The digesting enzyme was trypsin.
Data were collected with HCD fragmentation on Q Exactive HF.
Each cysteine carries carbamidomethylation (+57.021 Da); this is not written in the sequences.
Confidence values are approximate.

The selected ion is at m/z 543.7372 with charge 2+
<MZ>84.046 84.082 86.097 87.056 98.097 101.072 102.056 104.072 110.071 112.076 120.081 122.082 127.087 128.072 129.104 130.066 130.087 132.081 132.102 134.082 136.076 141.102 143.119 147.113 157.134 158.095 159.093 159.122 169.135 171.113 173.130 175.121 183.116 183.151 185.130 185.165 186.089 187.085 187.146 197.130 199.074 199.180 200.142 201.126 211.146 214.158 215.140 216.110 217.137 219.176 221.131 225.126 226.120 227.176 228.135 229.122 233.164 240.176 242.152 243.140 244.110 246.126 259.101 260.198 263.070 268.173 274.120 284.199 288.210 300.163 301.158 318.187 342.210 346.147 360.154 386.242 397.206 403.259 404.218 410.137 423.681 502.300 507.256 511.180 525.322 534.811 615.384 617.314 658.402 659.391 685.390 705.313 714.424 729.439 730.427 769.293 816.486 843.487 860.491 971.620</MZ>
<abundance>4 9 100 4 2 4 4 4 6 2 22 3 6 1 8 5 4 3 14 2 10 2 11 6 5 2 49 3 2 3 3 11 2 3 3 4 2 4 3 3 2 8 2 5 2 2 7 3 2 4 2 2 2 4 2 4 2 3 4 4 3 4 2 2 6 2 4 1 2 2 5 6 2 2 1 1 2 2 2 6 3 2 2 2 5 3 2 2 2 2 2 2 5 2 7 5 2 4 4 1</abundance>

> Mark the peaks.
immonium L/I (86.097); immonium N (87.056); immonium F (120.081); y1 (132.102); immonium W (159.093); b2-CH4SO (199.074); internal GW (244.110); b2 (263.070); y2 (318.187); internal TSNG (360.154); b3 (410.137); b4 (511.180); b7 (769.293)

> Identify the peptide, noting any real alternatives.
{"M[Oxidation]DFTSNGWL": "95%"}

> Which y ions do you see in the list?
y1 and y2.

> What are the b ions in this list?
b2, b3, b4 and b7.

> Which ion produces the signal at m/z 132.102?
That peak, m/z 132.102, is y1: the last residue (L), charge 1+.